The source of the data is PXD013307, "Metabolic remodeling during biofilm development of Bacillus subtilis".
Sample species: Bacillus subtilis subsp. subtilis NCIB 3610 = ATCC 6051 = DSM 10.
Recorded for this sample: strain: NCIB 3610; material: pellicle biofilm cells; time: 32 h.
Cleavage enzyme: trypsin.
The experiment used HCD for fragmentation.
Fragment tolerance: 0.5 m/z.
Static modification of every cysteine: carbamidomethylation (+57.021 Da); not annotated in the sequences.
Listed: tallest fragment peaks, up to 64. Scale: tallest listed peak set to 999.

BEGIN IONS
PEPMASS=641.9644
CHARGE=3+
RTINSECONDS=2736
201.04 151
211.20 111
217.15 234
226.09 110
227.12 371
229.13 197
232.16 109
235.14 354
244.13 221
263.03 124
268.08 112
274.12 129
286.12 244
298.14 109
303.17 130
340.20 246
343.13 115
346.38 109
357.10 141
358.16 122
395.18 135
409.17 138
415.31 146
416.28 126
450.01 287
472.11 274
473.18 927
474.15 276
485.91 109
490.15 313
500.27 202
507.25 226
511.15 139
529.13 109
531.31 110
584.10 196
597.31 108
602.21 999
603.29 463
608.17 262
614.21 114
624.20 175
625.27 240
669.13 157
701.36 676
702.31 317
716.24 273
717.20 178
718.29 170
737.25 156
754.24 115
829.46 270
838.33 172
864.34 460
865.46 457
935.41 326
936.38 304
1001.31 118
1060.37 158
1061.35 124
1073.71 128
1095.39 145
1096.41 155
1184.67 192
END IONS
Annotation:
- y5, 602.21
- y4, 473.18
- y6, 701.36
- y5 isotope, 603.29
- y7, 864.34
- y8, 935.41
- y6 isotope, 702.31
- b5, 490.15
- y4 isotope, 474.15
- b5-18, 472.11
- b7, 716.24
- b8, 829.46
- y2-17 or b3-18, 286.12
- b2, 217.15
- b10, 1060.37
- b8^2, 415.31
- y9, 1095.39
- y2, 303.17
- b10 isotope, 1061.35
- b4-18, 343.13
Possible sequences:
- TDSGEPELCAYVEGLQR [0.99]
Modified residues: only the fixed ones | Formula: C80H126N22O31S | Calculated monoisotopic mass: 1922.8680 Da | Mass error: +1.7 ppm | Intensity explained: 47% | Cleavages seen: 10 of 16 | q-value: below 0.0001 | Neutral mass: 1922.871 Da